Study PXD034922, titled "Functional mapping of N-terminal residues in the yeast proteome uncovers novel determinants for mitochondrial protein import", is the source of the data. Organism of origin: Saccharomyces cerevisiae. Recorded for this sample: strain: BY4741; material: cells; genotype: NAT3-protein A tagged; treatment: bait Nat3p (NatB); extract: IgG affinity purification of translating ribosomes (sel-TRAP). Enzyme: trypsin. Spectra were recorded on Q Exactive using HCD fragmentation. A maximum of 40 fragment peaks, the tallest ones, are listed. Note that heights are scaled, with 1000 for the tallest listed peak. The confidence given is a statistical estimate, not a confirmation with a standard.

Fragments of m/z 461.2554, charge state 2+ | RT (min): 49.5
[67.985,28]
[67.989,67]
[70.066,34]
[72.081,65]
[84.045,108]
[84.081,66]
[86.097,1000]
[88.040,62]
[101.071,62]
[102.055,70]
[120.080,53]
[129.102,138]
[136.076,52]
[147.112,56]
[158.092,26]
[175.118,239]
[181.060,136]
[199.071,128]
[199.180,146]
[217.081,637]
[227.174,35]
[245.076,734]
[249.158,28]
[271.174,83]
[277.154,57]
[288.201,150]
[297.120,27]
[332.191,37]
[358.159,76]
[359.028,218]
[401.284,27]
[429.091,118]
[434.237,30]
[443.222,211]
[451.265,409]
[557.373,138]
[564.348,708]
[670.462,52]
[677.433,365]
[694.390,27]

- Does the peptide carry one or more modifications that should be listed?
  Negative.

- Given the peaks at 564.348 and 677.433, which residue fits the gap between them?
  A gap of 113.085 fits leucine or isoleucine (L/I), residue mass 113.084.

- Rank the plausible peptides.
  DEILYLR 99%

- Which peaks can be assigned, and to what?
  {"86.097": "immonium L/I", "245.076": "b2", "564.348": "y4", "217.081": "a2", "451.265": "y3", "677.433": "y5", "175.118": "y1", "288.201": "y2", "199.180": "IL-CO internal", "84.045": "immonium E-H2O", "271.174": "y2-NH3", "358.159": "b3", "102.055": "immonium E", "88.040": "a1", "277.154": "LY internal", "136.076": "immonium Y", "227.174": "IL internal", "434.237": "y3-NH3", "249.158": "LY-CO internal", "158.092": "y1-NH3"}

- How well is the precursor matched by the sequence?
  Theory gives m/z 461.2556; the error is then -0.5 ppm.

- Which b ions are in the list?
  b2 and b3.